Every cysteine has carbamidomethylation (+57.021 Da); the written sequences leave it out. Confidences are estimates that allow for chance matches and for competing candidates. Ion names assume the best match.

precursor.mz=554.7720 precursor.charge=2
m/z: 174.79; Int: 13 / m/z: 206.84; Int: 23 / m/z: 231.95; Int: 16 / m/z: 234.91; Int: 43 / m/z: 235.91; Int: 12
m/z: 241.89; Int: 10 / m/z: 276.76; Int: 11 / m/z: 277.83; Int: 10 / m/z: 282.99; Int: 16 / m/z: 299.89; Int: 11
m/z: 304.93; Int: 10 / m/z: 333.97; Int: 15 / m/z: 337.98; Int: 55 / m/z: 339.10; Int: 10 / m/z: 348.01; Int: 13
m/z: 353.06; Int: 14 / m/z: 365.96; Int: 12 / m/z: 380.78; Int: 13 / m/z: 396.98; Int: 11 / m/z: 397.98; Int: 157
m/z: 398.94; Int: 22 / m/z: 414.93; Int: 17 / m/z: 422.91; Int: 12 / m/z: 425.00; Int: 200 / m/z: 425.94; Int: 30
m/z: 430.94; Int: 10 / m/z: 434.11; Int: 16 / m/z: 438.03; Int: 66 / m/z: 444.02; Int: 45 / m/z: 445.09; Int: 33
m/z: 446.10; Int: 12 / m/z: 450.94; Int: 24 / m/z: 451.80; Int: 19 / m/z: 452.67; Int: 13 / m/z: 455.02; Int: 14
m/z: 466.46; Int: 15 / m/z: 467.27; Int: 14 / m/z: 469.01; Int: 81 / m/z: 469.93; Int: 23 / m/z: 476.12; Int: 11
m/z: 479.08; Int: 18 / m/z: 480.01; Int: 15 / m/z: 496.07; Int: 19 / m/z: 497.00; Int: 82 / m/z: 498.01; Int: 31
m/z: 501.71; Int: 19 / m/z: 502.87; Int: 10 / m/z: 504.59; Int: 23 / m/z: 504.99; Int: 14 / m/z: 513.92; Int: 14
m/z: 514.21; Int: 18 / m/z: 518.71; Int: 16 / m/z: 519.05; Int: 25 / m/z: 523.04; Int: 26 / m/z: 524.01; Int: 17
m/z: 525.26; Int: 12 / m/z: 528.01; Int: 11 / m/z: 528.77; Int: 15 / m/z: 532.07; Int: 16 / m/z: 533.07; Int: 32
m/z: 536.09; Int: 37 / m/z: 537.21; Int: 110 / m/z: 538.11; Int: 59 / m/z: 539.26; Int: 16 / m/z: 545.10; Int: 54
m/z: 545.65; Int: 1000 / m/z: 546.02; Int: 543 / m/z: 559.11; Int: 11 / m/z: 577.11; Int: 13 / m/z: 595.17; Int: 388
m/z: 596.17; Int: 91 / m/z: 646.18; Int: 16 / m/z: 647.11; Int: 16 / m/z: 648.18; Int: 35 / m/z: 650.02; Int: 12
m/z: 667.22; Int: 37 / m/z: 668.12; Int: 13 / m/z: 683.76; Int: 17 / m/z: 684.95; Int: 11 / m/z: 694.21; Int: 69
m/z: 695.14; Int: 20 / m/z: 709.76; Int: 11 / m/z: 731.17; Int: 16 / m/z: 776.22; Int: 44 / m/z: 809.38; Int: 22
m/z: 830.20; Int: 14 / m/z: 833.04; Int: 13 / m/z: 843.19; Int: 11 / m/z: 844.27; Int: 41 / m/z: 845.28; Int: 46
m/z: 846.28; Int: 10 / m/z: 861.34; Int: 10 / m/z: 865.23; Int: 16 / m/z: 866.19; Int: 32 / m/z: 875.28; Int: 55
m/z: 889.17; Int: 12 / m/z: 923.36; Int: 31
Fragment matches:
545.65 p-H2O^2
595.17 y5
425.00 y3
397.98 b4-NH3
596.17 y5 iso1
497.00 b5-NH3
694.21 y6
538.11 y4
337.98 y2
667.22 b7-NH3
498.01 b5-NH3 iso1
923.36 y8
425.94 y3 iso1
809.38 y7
398.94 b4-NH3 iso1
695.14 y6 iso1
539.26 y4 iso1
668.12 b7-NH3 iso1
ID: QGNDVGLSYR
ID confidence: confident, 99%
PTMs: none; Molecular formula: C46H73N15O17; Explained intensity: 51%; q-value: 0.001; Precursor neutral mass: 1107.529 Da

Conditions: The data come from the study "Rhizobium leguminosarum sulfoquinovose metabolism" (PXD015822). The analysed material came from Rhizobium cf. leguminosarum. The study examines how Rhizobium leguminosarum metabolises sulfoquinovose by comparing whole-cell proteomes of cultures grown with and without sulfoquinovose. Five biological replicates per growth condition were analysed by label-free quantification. Recorded for this sample: material: whole cell lysate; treatment: sulfoquinovose. The proteins had been digested by trypsin. Spectra were acquired by CID fragmentation; the instrument was LTQ Orbitrap Elite. Fragment tolerance: 0.5 m/z.